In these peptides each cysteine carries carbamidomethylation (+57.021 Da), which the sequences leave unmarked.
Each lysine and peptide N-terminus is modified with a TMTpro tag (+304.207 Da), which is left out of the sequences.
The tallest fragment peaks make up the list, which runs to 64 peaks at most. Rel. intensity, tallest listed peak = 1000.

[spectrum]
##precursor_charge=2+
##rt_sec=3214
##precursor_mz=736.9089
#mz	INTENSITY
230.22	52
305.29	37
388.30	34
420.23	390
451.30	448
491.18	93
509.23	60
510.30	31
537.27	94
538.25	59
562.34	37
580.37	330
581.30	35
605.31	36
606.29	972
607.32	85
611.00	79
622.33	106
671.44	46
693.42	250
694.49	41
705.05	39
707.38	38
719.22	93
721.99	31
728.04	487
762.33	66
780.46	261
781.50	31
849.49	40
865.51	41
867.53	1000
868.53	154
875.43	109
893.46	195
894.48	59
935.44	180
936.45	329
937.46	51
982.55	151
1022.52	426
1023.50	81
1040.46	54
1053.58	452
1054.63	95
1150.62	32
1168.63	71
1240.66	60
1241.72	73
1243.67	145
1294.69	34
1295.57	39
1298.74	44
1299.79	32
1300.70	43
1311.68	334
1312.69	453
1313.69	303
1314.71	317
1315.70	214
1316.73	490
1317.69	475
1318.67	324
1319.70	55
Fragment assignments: y1 +K = 451.30 | y2 +E = 580.37 | y3 +I = 693.42 | y4 +S = 780.46 | y5 +S = 867.53 | y6 +D = 982.55 | y7 +A = 1053.58 | b1 +D = 420.23 | b2 +A = 491.18 | b3 +D = 606.29 | b6 +SSI = 893.46 | b7 +E = 1022.52 | y2-18 = 562.34 | y5-18 = 849.49 | b5-18 = 762.33 | b6-18 = 875.43 | a6 = 865.51 | precursor-18^2+ = 728.04 | y2 iso1 = 581.30 | b3 iso1 = 607.32 | y3 iso1 = 694.49 | y4 iso1 = 781.50 | y5 iso1 = 868.53 | b6 iso1 = 894.48 | b7 iso1 = 1023.50 | y7 iso1 = 1054.63
Rank 1: DADSSIEK
Confidence: 99%
Lower-ranked matches: nothing close
Elemental formula: C50[13C]14H107N11[15N]4O23 | Precursor mass error: +1.2 ppm | Explained intensity: 56% | Cleavages seen: 7 of 7 | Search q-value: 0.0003 | Protein: Protachykinin-1 (Tac1, P06767) | Residues: 72-79 | Neutral mass: 1471.803 Da

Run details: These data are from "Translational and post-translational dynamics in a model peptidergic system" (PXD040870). Organism of origin: Rattus norvegicus. Proteome and phosphoproteome of rat supraoptic nucleus (neuronal cell bodies) and neurointermediate lobe (axonal terminals) were compared between control rats and rats water-deprived for 48 hours. Samples were TMTpro 16-plex labelled, pooled and fractionated by high pH reversed-phase chromatography before LC-MS/MS. Conditions of this sample: strain: Sprague Dawley; material: supraoptic nucleus (neuronal cell bodies); group: treatments mixed within TMT plex: control and 48 h water deprivation; fraction: 13. The proteins were cleaved with trypsin. Measured on Orbitrap Fusion Lumos (CID). Fragment m/z values are accurate only to about 0.5.